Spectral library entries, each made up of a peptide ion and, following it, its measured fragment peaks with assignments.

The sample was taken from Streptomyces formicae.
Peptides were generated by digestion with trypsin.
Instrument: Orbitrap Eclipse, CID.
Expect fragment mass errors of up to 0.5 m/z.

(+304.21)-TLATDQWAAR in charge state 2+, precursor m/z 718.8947
230.07   0.018
300.14   0.016 <y_3-17>
305.15   0.017
362.13   0.024
362.48   0.017
406.29   0.128 <b_1>
486.18   0.020
501.30   0.037 <b_2-18>
519.02   0.038
519.37   0.063 <b_2>
537.67   0.029
560.77   0.104
590.38   0.120 <b_3>
596.32   0.024
613.29   0.081 <y_5-18>
613.98   0.022
614.38   0.034
630.91   0.025
631.32   1.000 <y_5>
631.80   0.046
632.31   0.100
687.74   0.027
691.40   0.055 <b_4>
696.95   0.116
697.83   0.026
700.78   0.018
709.94   0.351 <precursor-18(2+)>
711.01   0.020
746.30   0.023 <y_6>
788.33   0.035
805.36   0.016
806.49   0.916 <b_5>
807.39   0.078 <b_5 13C>
847.26   0.096 <y_7>
852.10   0.022
918.48   0.167 <y_8>
919.30   0.024 <y_8 13C>
934.48   0.162 <b_6>
1031.49   0.156 <y_9>
1032.04   0.015
1032.43   0.032
1032.76   0.019
1120.56   0.104 <b_7>
1121.85   0.024
1132.50   0.042
1191.75   0.068 <b_8>
1204.50   0.028
1205.53   0.027
1207.59   0.111
1258.60   0.020
1259.64   0.020
1262.67   0.145 <b_9>
1263.67   0.033 <b_9 13C>
1264.58   0.018
1275.66   0.184
1276.65   0.353
1277.49   0.172
1278.21   0.027
1278.68   0.127
1279.60   0.734
1280.64   0.392
1281.66   0.375
1282.67   0.177
1283.70   0.045
How sure: 0.99

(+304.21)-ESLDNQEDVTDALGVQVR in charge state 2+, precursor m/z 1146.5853
402.26   0.062 <y_3>
434.30   0.175 <b_1>
501.28   0.051 <y_4>
521.25   0.062 <b_2>
558.32   0.174 <y_5>
634.30   0.060 <b_3>
671.55   0.053 <y_6>
742.46   1.000 <y_7>
743.41   0.394 <y_7 13C>
744.38   0.066
749.33   0.568 <b_4>
750.39   0.292 <b_4 13C>
863.26   0.080 <b_5>
863.57   0.059
864.40   0.076
958.54   0.222 <y_9>
959.68   0.059 <y_9 13C>
991.57   0.106 <b_6>
992.44   0.063 <b_6 13C>
1057.56   0.390 <y_10>
1058.56   0.451
1059.02   0.082
1059.53   0.078
1073.40   0.064
1120.42   0.147 <b_7>
1121.57   0.141
1124.36   0.052
1125.13   0.060
1129.09   0.095
1129.51   0.059
1172.63   0.245 <y_11>
1173.56   0.160 <y_11 13C>
1235.54   0.410 <b_8>
1236.47   0.380 <b_8 13C>
1236.80   0.115
1301.54   0.055 <y_12>
1302.65   0.147
1334.60   0.129 <b_9>
1335.60   0.160
1413.75   0.056
1430.71   0.056
1436.85   0.058
1527.75   0.066
1533.58   0.061 <b_11-17>
1533.91   0.057
1534.56   0.061
1543.79   0.407 <y_14>
1544.74   0.879
1545.29   0.053
1545.74   0.151
1550.69   0.298 <b_11>
1551.70   0.870
1621.64   0.062 <b_12>
1622.65   0.131
1658.81   0.054 <y_15>
1659.82   0.149
1735.74   0.191
1736.29   0.062
1736.76   0.052
1772.82   0.085
1858.96   0.074 <y_17>
1859.86   0.388
1860.94   0.078
1891.82   0.166
How sure: 0.99

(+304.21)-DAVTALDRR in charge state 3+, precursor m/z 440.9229
166.06   1.000 <y_2(2+)>
166.55   0.322
167.09   0.039
175.06   0.196 <y_1>
233.11   0.041
278.09   0.083
279.13   0.353
280.13   0.091
281.11   0.107
331.17   0.159 <y_2>
337.17   0.070 <b_4-18(2+)>
343.71   0.041
346.12   0.046
366.22   0.043 <y_6(2+)>
366.75   0.051
372.72   0.054 <b_5-18(2+)>
373.21   0.056
400.17   0.037
413.21   0.037
414.71   0.051
420.24   0.305 <b_1>
421.28   0.063 <b_1 13C>
421.71   0.057
423.20   0.151
426.17   0.049
426.62   0.077
427.16   0.056
429.31   0.153
432.22   0.040
434.87   0.052
435.22   0.118 <precursor-18(3+)>
435.58   0.060
451.27   0.258
451.73   0.329 <y_8(2+)>
452.32   0.084
491.30   0.130 <b_2>
492.24   0.057 <b_2 13C>
542.26   0.077 <y_4-17>
546.28   0.051
572.26   0.041 <b_3-18>
573.78   0.144
574.29   0.188 <b_8(2+)>
574.85   0.051
580.60   0.171
581.20   0.229
581.81   0.156
582.28   0.109
582.76   0.394
583.31   0.567
583.83   0.512
584.35   0.176
590.31   0.137 <b_3>
591.21   0.071 <b_3 13C>
595.64   0.063
597.16   0.104
597.80   0.053
598.35   0.058
613.30   0.062 <y_5-17>
691.38   0.044 <b_4>
714.27   0.054
715.34   0.053
990.55   0.459 <b_7>
991.53   0.487
992.47   0.088
How sure: 0.99

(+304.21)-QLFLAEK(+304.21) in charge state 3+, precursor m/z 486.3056
201.08   0.054
281.66   0.056
284.20   0.023
290.70   0.076 <y_2(2+)>
299.62   0.016
314.12   0.018
317.65   0.015
326.15   0.180 <y_3(2+)>
326.70   0.040
347.30   0.165 <b_3(2+)>
347.84   0.027
373.27   0.015
373.81   0.023
382.73   0.121 <y_4(2+)>
383.28   0.021
387.28   0.024
388.28   0.038
403.32   0.045
403.74   0.512 <b_4(2+)>
404.25   0.183
418.52   0.019
423.23   0.060
423.82   0.020
426.60   0.034
433.28   0.019
439.26   1.000 <b_5(2+)>
439.80   0.240
440.37   0.031
449.23   0.024
450.41   0.038
451.34   0.682 <y_1>
452.32   0.081 <y_1 13C>
468.22   0.062
469.29   0.031
477.24   0.060
480.15   0.041
480.67   0.023
503.78   0.214 <b_6(2+)>
504.24   0.117
539.04   0.037
539.52   0.020
546.29   0.036 <b_2>
562.34   0.035 <y_2-18>
563.33   0.014 <y_2-18 13C>
579.14   0.013
580.35   0.521 <y_2>
581.38   0.093 <y_2 13C>
598.39   0.023
612.52   0.030
616.96   0.042
633.45   0.017
639.42   0.074
649.37   0.023
651.43   0.220 <y_3>
652.38   0.048 <y_3 13C>
682.80   0.016
693.46   0.237 <b_3>
694.47   0.087 <b_3 13C>
806.54   0.213 <b_4>
807.59   0.075 <b_4 13C>
809.31   0.021
845.44   0.014
877.60   0.034 <b_5>
878.67   0.019 <b_5 13C>
How sure: 0.99